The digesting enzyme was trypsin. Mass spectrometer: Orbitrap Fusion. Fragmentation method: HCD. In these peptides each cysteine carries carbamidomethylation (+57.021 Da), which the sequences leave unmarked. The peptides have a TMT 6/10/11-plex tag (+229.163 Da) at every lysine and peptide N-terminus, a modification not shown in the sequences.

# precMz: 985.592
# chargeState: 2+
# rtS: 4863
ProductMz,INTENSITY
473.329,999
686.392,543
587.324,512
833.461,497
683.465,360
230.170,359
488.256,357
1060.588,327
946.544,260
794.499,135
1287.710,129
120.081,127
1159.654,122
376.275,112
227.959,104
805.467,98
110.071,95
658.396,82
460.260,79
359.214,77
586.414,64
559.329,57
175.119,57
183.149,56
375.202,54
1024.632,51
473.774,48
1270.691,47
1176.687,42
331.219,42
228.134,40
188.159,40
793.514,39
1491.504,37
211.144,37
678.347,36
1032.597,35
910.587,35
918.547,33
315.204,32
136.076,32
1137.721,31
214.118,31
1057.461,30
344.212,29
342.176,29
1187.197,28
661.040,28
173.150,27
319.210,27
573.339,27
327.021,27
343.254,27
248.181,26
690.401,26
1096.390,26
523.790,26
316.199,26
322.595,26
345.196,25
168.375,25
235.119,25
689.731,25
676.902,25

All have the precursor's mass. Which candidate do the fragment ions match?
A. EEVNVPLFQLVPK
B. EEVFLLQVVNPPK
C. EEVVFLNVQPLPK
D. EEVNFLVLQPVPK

C
A count of matched b and y ions gives 5 for A, 5 for B, 16 for C and 7 for D.

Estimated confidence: near certain, 99%
Ion assignments: 120.081 imm(F), 183.149 int(PL-CO), 211.144 int(PL), 214.118 int(NV), 228.134 int(LN), 230.170 intact tag, 331.219 a(1), 342.176 int(NVQ), 359.214 b(1), 375.202 int(FLN), 376.275 y(1), 460.260 a(2), 473.329 y(2), 488.256 b(2), 559.329 a(3), 586.414 y(3), 587.324 b(3), 658.396 a(4), 683.465 y(4), 686.392 b(4), 794.499 y(5)-NH3, 805.467 a(5), 833.461 b(5), 910.587 y(6), 918.547 a(6), 946.544 b(6), 1024.632 y(7), 1032.597 a(7), 1060.588 b(7), 1137.721 y(8), 1159.654 b(8), 1270.691 b(9)-NH3, 1287.710 b(9)